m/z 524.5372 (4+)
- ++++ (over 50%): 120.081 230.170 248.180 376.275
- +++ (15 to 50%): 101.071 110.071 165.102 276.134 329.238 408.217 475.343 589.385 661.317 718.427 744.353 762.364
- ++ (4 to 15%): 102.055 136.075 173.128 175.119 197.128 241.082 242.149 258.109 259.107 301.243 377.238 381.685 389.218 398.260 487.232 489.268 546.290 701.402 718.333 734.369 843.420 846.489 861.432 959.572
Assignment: [TMT6plex]-VC[Carbamidomethyl]GDTVFQLQENVK[TMT6plex]
Probability: 0.99
Other candidates: none close
Formula: C86[13C]8H153N21[15N]2O28S | Calculated monoisotopic mass: 2094.1185 Da | Matched intensity: 72% | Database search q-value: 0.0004 | Precursor neutral mass: 2094.120 Da
Annotation: 101.071 = imm. Q, 102.055 = imm. E, 120.081 = imm. F, 230.170 = cleaved tag, 242.149 = internal-QL, 258.109 = internal-QE, 276.134 = internal-FQ, 301.243 = a1, 329.238 = b1, 376.275 = y1, 389.218 = internal-FQL, 475.343 = y2, 489.268 = b2, 546.290 = b3, 589.385 = y3, 661.317 = b4, 701.402 = y4-17, 718.427 = y4, 734.369 = a5, 744.353 = b5-18, 762.364 = b5, 843.420 = b6-18, 846.489 = y5, 861.432 = b6, 959.572 = y6

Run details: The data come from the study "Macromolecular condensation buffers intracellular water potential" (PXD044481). Sample source (organism): Mus musculus. Recorded for this sample: material: primary lung fibroblasts; tmt channels: control, hypoosmotic, hyperosmotic, low temperature, high temperature (duplicates) mixed in one run. Proteolytic enzyme: trypsin. The peptide ions were fragmented by HCD; the mass spectrometer was Q Exactive.